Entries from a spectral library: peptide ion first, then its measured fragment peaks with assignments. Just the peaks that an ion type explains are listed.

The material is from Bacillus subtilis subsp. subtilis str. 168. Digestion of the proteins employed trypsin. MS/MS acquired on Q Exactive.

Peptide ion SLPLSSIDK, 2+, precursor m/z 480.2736
mass=129.102;height=55 "y1-H2O",
mass=130.087;height=28 "y1-NH3",
mass=147.113;height=44 "y1",
mass=173.129;height=100 "a2",
mass=201.124;height=14 "b2",
mass=262.140;height=7 "y2",
mass=298.177;height=4 "b3",
mass=380.216;height=6 "y7²⁺",
mass=462.258;height=8 "y4",
mass=549.290;height=33 "y5",
mass=662.372;height=17 "y6",
mass=759.422;height=37 "y7"
Confidence: 99%

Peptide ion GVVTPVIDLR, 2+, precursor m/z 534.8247
mass=129.102;height=70 "a2",
mass=157.097;height=28 "b2",
mass=173.129;height=9 "int VT-CO",
mass=175.119;height=16 "y1",
mass=201.124;height=29 "int VT",
mass=256.165;height=24 "b3",
mass=288.202;height=62 "y2",
mass=357.212;height=12 "b4",
mass=615.380;height=9 "y5",
mass=712.433;height=100 "y6",
mass=813.482;height=17 "y7"
Confidence: 99%

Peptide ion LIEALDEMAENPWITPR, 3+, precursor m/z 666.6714
mass=102.056;height=12 "immonium E",
mass=104.053;height=8 "immonium M",
mass=157.134;height=15 "int AL-CO",
mass=175.119;height=8 "y1",
mass=185.129;height=8 "int AL",
mass=199.181;height=100 "a2",
mass=201.086;height=16 "int EA",
mass=227.176;height=30 "b2",
mass=245.078;height=12 "int DE",
mass=272.171;height=25 "y2",
mass=373.220;height=29 "y3",
mass=385.221;height=19 "y6²⁺",
mass=486.305;height=23 "y4",
mass=672.379;height=13 "y5",
mass=769.438;height=80 "y6",
mass=883.470;height=13 "y7"
Confidence: 99%

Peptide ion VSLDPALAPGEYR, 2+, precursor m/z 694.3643
mass=102.054;height=3 "immonium E",
mass=136.076;height=25 "immonium Y",
mass=159.113;height=18 "a2",
mass=169.097;height=34 "b2-H2O",
mass=173.129;height=13 "int SL-CO",
mass=175.119;height=12 "y1",
mass=183.112;height=7 "int SL-H2O",
mass=187.107;height=30 "b2",
mass=201.123;height=12 "int SL",
mass=229.117;height=6 "int LD",
mass=282.182;height=26 "b3-H2O",
mass=284.125;height=9 "int DPA",
mass=316.150;height=19 "int SLD",
mass=338.182;height=13 "y2",
mass=353.218;height=7 "int PALA",
mass=397.206;height=5 "b4-H2O",
mass=415.220;height=7 "b4",
mass=621.301;height=50 "y5",
mass=692.335;height=35 "y6",
mass=805.420;height=20 "y7",
mass=876.448;height=9 "y8",
mass=973.512;height=100 "y9",
mass=1088.538;height=12 "y10"
Confidence: 99%